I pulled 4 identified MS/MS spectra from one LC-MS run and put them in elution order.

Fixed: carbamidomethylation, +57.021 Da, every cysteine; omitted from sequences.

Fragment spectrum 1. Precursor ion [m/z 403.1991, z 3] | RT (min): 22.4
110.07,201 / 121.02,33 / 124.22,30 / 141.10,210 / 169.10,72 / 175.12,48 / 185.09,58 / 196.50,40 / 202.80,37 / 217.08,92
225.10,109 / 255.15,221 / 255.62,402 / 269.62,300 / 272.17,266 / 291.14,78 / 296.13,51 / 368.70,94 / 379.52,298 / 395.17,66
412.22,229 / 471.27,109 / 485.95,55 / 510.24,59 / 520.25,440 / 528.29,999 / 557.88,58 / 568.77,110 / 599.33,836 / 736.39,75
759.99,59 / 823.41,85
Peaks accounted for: 175.12 = y1, 272.17 = y2, 471.27 = y4, 528.29 = y5, 599.33 = y6, 736.39 = y7, 368.70 = y7²⁺, 823.41 = y8, 412.22 = y8²⁺, 520.25 = y10²⁺, 568.77 = y11²⁺, 379.52 = y11³⁺, 169.10 = b2, 255.15 = y2-NH3, 296.13 = b6-H2O²⁺, 141.10 = a2, 185.09 = internal PS, 217.08 = internal SE, 225.10 = internal SH, 110.07 = imm(H)
Peptide: APSESHAGAQPR, 99%
Monoisotopic mass: 1206.5741 Da
From protein: Ras association domain-containing protein 7 (RASSF7, Q02833)
Protein positions: 331-342
Protein's organism: Homo sapiens

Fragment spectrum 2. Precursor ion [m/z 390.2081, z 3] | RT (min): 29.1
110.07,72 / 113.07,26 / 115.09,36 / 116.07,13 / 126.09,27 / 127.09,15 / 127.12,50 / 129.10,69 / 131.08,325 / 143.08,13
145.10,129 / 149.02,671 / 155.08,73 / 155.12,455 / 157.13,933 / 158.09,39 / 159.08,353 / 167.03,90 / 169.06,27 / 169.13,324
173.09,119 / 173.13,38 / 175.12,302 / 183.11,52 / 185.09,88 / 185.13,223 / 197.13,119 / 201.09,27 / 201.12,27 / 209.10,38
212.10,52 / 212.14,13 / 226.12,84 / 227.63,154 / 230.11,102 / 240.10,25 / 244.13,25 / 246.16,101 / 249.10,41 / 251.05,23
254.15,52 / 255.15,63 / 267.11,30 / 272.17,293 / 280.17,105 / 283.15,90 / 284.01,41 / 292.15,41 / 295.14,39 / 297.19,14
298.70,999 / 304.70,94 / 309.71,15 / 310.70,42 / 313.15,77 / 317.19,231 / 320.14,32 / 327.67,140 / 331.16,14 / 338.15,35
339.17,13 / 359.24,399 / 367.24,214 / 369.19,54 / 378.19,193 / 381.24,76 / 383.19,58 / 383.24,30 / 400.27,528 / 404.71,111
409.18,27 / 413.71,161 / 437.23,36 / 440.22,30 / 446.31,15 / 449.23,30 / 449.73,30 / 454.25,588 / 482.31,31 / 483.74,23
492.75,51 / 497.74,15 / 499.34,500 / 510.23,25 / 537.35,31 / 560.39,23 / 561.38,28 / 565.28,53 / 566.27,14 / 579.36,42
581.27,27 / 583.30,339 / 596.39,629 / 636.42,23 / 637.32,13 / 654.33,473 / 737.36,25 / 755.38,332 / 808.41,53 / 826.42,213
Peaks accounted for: 175.12 = y1, 246.16 = y2, 317.19 = y3, 454.25 = y4, 227.63 = y4²⁺, 583.30 = y5, 292.15 = y5²⁺, 654.33 = y6, 327.67 = y6²⁺, 755.38 = y7, 378.19 = y7²⁺, 826.42 = y8, 413.71 = y8²⁺, 449.23 = y9²⁺, 492.75 = y10²⁺, 185.13 = b2, 158.09 = y1-NH3, 437.23 = y4-NH3, 565.28 = y5-H2O, 566.27 = y5-NH3, 283.15 = y5-H2O²⁺, 737.36 = y7-H2O, 369.19 = y7-H2O²⁺, 808.41 = y8-H2O, 404.71 = y8-H2O²⁺, 440.22 = y9-H2O²⁺, 483.74 = y10-H2O²⁺, 254.15 = b3-H2O, 157.13 = a2, 212.10 = internal SAA-H2O, 226.12 = internal AAT-H2O, 230.11 = internal SAA, 244.13 = internal AAT, 320.14 = internal AEH-H2O, 331.16 = internal SAAT, 338.15 = internal AEH, 409.18 = internal AEHA, 110.07 = imm(H), 449.73 = y9²⁺ isotope
Peptide: ALSAATAEHAAR, 99%
Monoisotopic mass: 1167.5996 Da
From protein: Ras association domain-containing protein 7 (RASSF7, Q02833)
Protein positions: 195-206
Protein's organism: Homo sapiens

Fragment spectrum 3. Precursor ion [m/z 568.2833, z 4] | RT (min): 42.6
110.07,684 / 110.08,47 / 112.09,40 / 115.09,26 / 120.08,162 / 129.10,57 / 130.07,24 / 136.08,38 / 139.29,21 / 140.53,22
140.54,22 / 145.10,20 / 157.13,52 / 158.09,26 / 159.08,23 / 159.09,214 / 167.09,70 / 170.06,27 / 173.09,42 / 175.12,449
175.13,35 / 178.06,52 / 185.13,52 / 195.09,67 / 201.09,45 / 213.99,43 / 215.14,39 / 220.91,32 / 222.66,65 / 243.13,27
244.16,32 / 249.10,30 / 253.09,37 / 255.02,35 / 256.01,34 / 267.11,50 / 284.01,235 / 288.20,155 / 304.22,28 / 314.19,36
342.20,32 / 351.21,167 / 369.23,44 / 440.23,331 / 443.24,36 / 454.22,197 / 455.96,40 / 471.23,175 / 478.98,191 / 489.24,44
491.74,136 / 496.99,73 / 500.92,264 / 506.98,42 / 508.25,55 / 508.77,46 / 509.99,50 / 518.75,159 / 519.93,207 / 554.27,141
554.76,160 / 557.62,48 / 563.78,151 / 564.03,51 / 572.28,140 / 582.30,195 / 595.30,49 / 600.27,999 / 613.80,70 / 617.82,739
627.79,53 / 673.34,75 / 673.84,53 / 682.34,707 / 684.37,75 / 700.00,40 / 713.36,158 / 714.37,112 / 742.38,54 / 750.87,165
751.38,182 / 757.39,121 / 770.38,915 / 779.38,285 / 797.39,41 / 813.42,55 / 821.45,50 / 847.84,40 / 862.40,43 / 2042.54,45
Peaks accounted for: 175.12 = y1, 222.66 = y3²⁺, 351.21 = y5²⁺, 508.77 = y7²⁺, 582.30 = y8²⁺, 617.82 = y9²⁺, 682.34 = y10²⁺, 750.87 = y11²⁺, 500.92 = y11³⁺, 779.38 = y12²⁺, 519.93 = y12³⁺, 557.62 = y13³⁺, 471.23 = b4, 600.27 = b5, 713.36 = b6, 770.38 = b7, 454.22 = b8²⁺, 518.75 = b9²⁺, 554.27 = b10²⁺, 627.79 = b11²⁺, 158.09 = y1-NH3, 684.37 = y5-NH3, 342.20 = y5-H2O²⁺, 813.42 = y6-NH3, 673.34 = y10-H2O²⁺, 673.84 = y10-NH3²⁺, 314.19 = a3, 572.28 = a5, 563.78 = precursor-H2O⁴⁺, 564.03 = precursor-NH3⁴⁺, 167.09 = internal GH-CO, 173.09 = internal AE-CO, 195.09 = internal GH, 201.09 = internal AE, 215.14 = internal EL-CO, 243.13 = internal EL, 249.10 = internal HE-H2O, 267.11 = internal HE, 110.07 = imm(H), 112.09 = imm(R-NH3), 120.08 = imm(F), 159.09 = imm(W), 554.76 = b10²⁺ isotope, 751.38 = y11²⁺ isotope
Peptide: RNAEELGHEAFWEQELRR, 99%
Monoisotopic mass: 2269.0988 Da
From protein: Ras association domain-containing protein 7 (RASSF7, Q02833)
Protein positions: 164-181
Protein's organism: Homo sapiens

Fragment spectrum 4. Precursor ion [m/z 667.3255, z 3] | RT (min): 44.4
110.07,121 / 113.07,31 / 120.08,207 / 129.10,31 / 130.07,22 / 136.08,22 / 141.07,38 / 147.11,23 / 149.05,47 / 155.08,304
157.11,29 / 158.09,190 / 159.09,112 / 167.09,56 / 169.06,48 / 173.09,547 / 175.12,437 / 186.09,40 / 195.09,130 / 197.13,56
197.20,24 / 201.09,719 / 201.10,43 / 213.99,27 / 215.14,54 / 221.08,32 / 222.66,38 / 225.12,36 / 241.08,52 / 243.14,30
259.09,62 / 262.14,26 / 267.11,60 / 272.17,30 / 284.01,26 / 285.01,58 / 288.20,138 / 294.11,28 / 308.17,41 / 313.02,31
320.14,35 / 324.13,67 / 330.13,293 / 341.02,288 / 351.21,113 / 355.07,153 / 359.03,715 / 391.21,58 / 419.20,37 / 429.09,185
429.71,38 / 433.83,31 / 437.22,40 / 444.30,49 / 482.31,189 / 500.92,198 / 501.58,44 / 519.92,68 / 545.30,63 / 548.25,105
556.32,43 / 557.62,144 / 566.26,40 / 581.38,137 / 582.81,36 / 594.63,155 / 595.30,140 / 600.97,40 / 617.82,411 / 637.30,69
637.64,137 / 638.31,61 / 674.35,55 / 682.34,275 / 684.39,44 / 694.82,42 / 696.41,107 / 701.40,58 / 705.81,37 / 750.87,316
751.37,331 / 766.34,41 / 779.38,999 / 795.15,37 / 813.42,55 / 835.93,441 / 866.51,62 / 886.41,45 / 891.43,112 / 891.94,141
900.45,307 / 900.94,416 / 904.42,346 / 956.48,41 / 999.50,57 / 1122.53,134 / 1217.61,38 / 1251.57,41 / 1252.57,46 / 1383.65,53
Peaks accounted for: 175.12 = y1, 444.30 = y3, 222.66 = y3²⁺, 701.40 = y5, 351.21 = y5²⁺, 617.82 = y9²⁺, 682.34 = y10²⁺, 750.87 = y11²⁺, 779.38 = y12²⁺, 835.93 = y13²⁺, 900.45 = y14²⁺, 201.09 = b2, 330.13 = b3, 637.30 = b6, 766.34 = b7, 157.11 = y1-H2O, 158.09 = y1-NH3, 556.32 = y4-NH3, 684.39 = y5-NH3, 813.42 = y6-NH3, 999.50 = y7-NH3, 1217.61 = y9-NH3, 891.43 = y14-H2O²⁺, 173.09 = a2, 167.09 = internal GH-CO, 195.09 = internal GH, 215.14 = internal EL-CO, 225.12 = internal EL-H2O, 241.08 = internal EE-H2O, 243.14 = internal EL, 259.09 = internal EE, 267.11 = internal HE, 308.17 = internal LGH, 324.13 = internal GHE, 437.22 = internal ELGH, 110.07 = imm(H), 120.08 = imm(F), 159.09 = imm(W), 751.37 = y11²⁺ isotope, 891.94 = y14-H2O²⁺ isotope, 900.94 = y14²⁺ isotope
Peptide: AEELGHEAFWEQELRR, 99%
Monoisotopic mass: 1998.9548 Da
From protein: Ras association domain-containing protein 7 (RASSF7, Q02833)
Protein positions: 166-181
Protein's organism: Homo sapiens

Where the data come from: Sample species: Homo sapiens. Fragmentation method: HCD.